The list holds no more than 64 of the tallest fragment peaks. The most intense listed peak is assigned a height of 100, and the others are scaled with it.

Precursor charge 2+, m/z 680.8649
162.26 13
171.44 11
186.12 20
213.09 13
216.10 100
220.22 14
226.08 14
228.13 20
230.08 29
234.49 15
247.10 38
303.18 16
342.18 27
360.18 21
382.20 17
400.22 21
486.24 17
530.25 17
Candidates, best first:
- TNIAFLQNVLNN, probability 0.85
Modifications: none; Error: +0.4 ppm; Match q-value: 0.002; Protein match: Pyruvate carboxylase, mitochondrial (PC, P11498); Organism: Homo sapiens; Observed mass: 1359.715 Da; Termini: one end was not made by the enzyme; Order not fixed by the main ion series: T1-N2, I3-A4, F5-V9
Interpreted peaks:
b2 216.10
internal-NI 228.13
y2-NH3 230.08
y2 247.10
y3-H2O 342.18
y3 360.18
b4-H2O 382.20
b4 400.22
b5-NH3 530.25

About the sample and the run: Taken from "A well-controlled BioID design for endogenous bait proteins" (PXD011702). The sample analysed here came from Homo sapiens. Recorded for this sample: strain: HCT116; material: cells; treatment: doxorubicin and biotin; dose: doxorubicin 1 µM; biotin 50 µM; time: 24 h; medium: McCoy's 5A with dialyzed FBS; extract: streptavidin enrichment of biotinylated proteins. Proteins were subjected to digestion with trypsin. Acquisition instrument: Q Exactive. Note that fragments of known charge are reported as if singly charged.